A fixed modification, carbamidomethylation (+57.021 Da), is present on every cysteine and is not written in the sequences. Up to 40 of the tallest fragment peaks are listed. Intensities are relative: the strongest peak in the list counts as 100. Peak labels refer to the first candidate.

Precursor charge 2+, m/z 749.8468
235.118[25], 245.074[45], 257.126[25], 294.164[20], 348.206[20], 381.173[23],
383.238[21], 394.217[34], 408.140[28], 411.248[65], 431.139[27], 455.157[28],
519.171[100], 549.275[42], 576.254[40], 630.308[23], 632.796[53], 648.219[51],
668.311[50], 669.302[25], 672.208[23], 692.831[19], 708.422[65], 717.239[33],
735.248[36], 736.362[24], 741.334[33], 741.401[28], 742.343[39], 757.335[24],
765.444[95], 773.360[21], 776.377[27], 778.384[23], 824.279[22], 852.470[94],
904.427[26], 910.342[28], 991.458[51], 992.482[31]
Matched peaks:
y6: 776.38
y7 +Q: 904.43
y8 +S: 991.46
y9++ +C: 576.25
y10++ +L: 632.80
y11++ +A: 668.31
parent-NH3++: 741.33
Shortlist:
1. YALCSQDCQVVR: 0.99
Mods: only the fixed ones
Molecular formula: C61H99N19O21S2
Mass error: +5.7 ppm
Protein match: Mucin-5AC (MUC5AC, P98088)
Position in protein: 4809-4820
Organism: Homo sapiens
Termini: one end was not made by the enzyme
Order not fixed by the main ion series: D7-R12

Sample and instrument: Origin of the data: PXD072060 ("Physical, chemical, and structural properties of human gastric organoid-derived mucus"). The study covers Homo sapiens and Sus scrofa domesticus. Proteins were subjected to digestion with trypsin. Mass spectrometer used: Bruker Daltonics timsTOF series.